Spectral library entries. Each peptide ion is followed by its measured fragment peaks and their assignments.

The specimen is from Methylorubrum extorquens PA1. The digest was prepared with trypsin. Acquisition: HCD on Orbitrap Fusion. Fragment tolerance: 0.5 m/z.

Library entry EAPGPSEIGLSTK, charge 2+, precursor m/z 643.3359
```text
147.0 / 19 "y1"
155.0 / 91
173.0 / 48 "a2"
175.1 / 18
183.1 / 26 "b2-H2O"
185.1 / 32
213.2 / 37
230.4 / 19
240.0 / 18
248.2 / 30 "y2"
312.2 / 22
335.2 / 50 "y3"
445.0 / 23
454.4 / 21
457.4 / 19
462.5 / 20
466.4 / 223 "y9++"
468.2 / 24
487.6 / 33
494.9 / 32 "y10++"
505.3 / 98 "y5"
534.3 / 56 "y11-H2O++"
537.4 / 40
543.4 / 999 "y11++"
544.5 / 48
579.0 / 19
618.5 / 42 "y6"
619.4 / 22 "y6 iso1"
634.2 / 30
634.9 / 23
747.5 / 41 "y7"
804.6 / 21
834.5 / 39 "y8"
861.5 / 40
931.5 / 74 "y9"
932.6 / 48 "y9 iso1"
974.6 / 19
988.6 / 106 "y10"
989.6 / 30 "y10 iso1"
1085.6 / 33 "y11"
```
Match probability: 0.99

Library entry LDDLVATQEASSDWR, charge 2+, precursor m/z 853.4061
```text
175.1 / 62 "y1"
185.2 / 70
201.1 / 98 "a2"
229.1 / 231 "b2"
328.1 / 130
344.1 / 999 "b3"
345.1 / 92
361.1 / 577 "y2"
399.3 / 67
412.0 / 66
415.2 / 112
425.2 / 68
429.1 / 280 "a4"
430.1 / 63
443.2 / 320
457.2 / 251 "b4"
511.3 / 76
528.3 / 190 "a5"
556.3 / 166 "b5"
563.3 / 97 "y4"
567.1 / 73
582.4 / 60
599.4 / 70 "a6"
643.3 / 68
650.3 / 166 "y5"
721.4 / 225 "y6"
722.5 / 93 "y6 iso1"
745.5 / 66
844.3 / 106 "precursor-H2O++"
845.3 / 61
850.4 / 247 "y7"
978.5 / 205 "y8"
979.4 / 65 "y8 iso1"
1079.6 / 345 "y9"
1080.5 / 174 "y9 iso1"
1132.5 / 132 "y10-H2O"
1133.5 / 88
1150.6 / 692 "y10"
1151.5 / 170 "y10 iso1"
1249.6 / 152 "y11"
```
Match probability: 0.99